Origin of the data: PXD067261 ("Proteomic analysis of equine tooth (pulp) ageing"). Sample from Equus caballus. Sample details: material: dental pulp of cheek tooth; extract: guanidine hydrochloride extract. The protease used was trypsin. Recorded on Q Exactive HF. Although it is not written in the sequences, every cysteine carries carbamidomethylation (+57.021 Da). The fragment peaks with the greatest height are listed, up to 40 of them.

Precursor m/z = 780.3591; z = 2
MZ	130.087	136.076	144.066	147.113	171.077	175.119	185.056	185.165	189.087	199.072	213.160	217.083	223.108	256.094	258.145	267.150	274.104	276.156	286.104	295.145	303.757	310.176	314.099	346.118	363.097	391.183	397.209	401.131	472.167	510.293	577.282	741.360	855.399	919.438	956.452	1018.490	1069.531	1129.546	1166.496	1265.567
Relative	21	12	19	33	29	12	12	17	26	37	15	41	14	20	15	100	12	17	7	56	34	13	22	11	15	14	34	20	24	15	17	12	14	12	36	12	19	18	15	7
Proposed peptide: FFVSCDVQSVDEK - 0.99
Modified residues: only the fixed ones; Elemental formula: C68H102N16O24S; Calculated monoisotopic mass: 1558.6974 Da; Precursor error: +4.0 ppm; Explained intensity: 37%; Cleavages seen: 7 of 12; Protein: Acyl-coenzyme A thioesterase THEM4 (THEM4, A0A3Q2HEE7); Species: Equus caballus
What each peak is:
m/z 130.09: y1-NH3
m/z 147.11: y1
m/z 258.15: y2-H2O
m/z 267.15: a2
m/z 276.16: y2
m/z 295.15: b2
m/z 363.10: internal SCD
m/z 391.18: y3
m/z 577.28: y5
m/z 919.44: y8
m/z 1166.50: y10
m/z 1265.57: y11
Apparently also in the isolation window: DTDSAITNCALSYK (2+, m/z 779.86): b2 217.08, y2 310.18, y3 397.21, y4 510.29, y6 741.36, y7 855.40, y8 956.45, y9 1069.53